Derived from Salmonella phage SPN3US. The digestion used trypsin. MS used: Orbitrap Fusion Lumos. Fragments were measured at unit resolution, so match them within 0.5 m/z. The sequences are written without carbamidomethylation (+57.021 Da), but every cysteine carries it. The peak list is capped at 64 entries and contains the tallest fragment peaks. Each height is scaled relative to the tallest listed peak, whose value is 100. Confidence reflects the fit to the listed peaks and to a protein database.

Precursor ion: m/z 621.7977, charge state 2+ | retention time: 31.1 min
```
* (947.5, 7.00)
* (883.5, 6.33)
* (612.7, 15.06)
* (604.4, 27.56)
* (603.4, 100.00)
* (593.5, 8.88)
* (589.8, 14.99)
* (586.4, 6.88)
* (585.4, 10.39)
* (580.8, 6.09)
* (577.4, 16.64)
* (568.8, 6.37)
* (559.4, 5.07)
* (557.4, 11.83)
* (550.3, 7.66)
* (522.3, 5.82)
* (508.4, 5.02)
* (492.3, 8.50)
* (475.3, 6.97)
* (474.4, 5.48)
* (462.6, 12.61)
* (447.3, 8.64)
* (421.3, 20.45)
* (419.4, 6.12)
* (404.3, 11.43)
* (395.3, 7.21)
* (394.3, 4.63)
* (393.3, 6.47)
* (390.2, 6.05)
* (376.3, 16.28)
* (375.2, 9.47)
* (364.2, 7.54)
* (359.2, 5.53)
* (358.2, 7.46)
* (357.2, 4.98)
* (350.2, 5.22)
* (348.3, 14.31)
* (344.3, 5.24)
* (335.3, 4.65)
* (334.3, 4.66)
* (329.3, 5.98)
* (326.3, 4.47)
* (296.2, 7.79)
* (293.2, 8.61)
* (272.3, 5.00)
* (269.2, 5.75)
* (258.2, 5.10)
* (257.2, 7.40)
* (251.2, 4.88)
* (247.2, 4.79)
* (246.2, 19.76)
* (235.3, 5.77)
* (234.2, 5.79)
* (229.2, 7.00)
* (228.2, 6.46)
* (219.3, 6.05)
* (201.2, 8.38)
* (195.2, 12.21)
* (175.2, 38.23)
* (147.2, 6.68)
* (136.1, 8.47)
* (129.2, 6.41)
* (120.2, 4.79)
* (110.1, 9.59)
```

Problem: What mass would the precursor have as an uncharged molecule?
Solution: Multiplying (m/z − 1.00728) by 2 gives a neutral mass of 1241.581 Da.

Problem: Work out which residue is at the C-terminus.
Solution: Arginine, written R.

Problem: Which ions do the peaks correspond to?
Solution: {"175.2": "y1", "593.5": "y5", "947.5": "y8", "474.4": "y8^2", "195.2": "b2", "296.2": "b3", "393.3": "b4", "522.3": "b5", "375.2": "b4-18", "612.7": "precursor-18^2"}

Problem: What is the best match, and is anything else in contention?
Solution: HGTPEQSAM(ox)IR, 0.99